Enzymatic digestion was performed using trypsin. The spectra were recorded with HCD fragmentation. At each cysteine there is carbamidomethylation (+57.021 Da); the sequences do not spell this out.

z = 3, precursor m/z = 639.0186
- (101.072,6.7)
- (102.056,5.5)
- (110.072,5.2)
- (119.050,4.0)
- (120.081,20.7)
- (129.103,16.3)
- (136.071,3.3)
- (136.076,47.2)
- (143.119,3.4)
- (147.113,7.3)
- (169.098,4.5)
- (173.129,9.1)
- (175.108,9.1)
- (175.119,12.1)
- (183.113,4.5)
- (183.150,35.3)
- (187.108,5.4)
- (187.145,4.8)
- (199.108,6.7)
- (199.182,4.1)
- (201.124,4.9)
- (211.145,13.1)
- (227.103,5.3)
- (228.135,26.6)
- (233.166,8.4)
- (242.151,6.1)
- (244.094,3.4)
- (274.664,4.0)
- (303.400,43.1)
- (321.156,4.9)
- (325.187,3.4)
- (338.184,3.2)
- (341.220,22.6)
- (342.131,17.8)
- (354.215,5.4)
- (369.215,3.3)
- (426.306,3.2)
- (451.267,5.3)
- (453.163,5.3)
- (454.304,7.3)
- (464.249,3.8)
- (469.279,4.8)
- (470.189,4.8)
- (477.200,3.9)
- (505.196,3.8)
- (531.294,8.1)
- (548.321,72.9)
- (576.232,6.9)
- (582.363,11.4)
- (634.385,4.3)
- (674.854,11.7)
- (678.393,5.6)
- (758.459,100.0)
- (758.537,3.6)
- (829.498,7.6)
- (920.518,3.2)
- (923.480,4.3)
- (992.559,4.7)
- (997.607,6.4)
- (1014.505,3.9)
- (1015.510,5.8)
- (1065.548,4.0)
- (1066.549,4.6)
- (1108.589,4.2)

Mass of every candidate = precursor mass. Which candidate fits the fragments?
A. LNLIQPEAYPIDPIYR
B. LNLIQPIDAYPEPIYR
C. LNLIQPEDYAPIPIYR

Answer: C, LNLIQPEDYAPIPIYR.

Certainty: 0.99
Explained peaks: [(175.119, "y_1"), (338.184, "y_2"), (451.267, "y_3"), (548.321, "y_4"), (274.664, "y_4++"), (758.459, "y_6"), (829.498, "y_7"), (992.559, "y_8"), (228.135, "b_2"), (341.220, "b_3"), (454.304, "b_4"), (582.363, "b_5"), (923.480, "b_8"), (321.156, "y_2-NH3"), (531.294, "y_4-NH3"), (426.306, "a_4"), (169.098, "internal AP"), (183.150, "internal PI-CO"), (199.108, "internal PE-CO"), (211.145, "internal PI"), (227.103, "internal PE"), (242.151, "internal IQ"), (342.131, "internal PED"), (469.279, "internal NLIQ"), (470.189, "internal QPED"), (505.196, "internal PEDY"), (576.232, "internal PEDYA"), (101.072, "imm. Q"), (102.056, "imm. E"), (136.076, "imm. Y")]